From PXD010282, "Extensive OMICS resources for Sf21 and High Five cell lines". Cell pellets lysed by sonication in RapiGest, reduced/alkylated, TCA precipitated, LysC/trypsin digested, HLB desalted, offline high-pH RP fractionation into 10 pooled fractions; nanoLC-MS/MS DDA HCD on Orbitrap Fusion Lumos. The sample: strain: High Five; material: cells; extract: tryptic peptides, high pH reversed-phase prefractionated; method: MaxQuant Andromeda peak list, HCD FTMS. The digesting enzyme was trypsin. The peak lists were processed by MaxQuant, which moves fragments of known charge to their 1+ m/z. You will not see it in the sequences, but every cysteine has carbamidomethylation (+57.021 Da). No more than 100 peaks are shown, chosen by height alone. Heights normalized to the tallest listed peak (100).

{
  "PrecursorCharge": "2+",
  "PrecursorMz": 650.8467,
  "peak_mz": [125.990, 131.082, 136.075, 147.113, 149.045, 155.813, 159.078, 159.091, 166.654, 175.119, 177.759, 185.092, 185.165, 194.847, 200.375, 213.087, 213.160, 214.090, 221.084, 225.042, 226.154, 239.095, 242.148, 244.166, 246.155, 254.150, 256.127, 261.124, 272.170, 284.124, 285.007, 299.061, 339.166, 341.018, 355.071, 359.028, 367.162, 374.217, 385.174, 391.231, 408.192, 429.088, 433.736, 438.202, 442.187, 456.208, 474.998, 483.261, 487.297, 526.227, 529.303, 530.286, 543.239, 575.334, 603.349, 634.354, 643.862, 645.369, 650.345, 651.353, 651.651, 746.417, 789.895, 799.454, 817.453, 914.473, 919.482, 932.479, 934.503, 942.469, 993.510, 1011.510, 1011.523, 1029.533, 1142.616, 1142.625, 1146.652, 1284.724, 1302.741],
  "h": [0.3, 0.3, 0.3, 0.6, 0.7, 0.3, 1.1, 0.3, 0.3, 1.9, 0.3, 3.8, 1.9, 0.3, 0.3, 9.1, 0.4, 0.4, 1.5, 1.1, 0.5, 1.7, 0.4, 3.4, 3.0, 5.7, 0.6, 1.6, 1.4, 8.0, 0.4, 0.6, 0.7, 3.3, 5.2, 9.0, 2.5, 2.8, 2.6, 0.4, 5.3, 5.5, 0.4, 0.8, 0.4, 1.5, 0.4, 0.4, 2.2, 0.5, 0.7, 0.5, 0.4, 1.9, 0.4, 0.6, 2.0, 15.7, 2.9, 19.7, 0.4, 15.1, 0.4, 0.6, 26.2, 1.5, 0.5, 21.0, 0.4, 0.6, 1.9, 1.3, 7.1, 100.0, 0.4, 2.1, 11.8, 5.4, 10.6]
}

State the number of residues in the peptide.
Peptide length = 13 residues.

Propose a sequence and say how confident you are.
ASIPDATASIQAR
Est. probability: 0.99
Alternatives: nothing close

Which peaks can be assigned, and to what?
a2 (131.082), b2 (159.078), y1 (175.119), internal PD-CO (185.092), internal PD (213.087), internal PD isotope (214.090), internal IQ (242.148), a3 (244.166), y2 (246.155), b3-H2O (254.150), internal PDA (284.124), y3 (374.217), internal PDAT (385.174), internal PDATA (456.208), y4 (487.297), internal PDATAS (543.239), y6 (645.369), y7 (746.417), y8 (817.453), y9-H2O (914.473), y9 (932.479), y10-H2O (1011.523), y10 (1029.533), y11 (1142.625)

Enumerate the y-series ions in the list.
y1, y2, y3, y4, y6, y7, y8, y9, y10 and y11.

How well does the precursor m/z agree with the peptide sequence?
The expected m/z is 650.8464, making the error +0.4 ppm.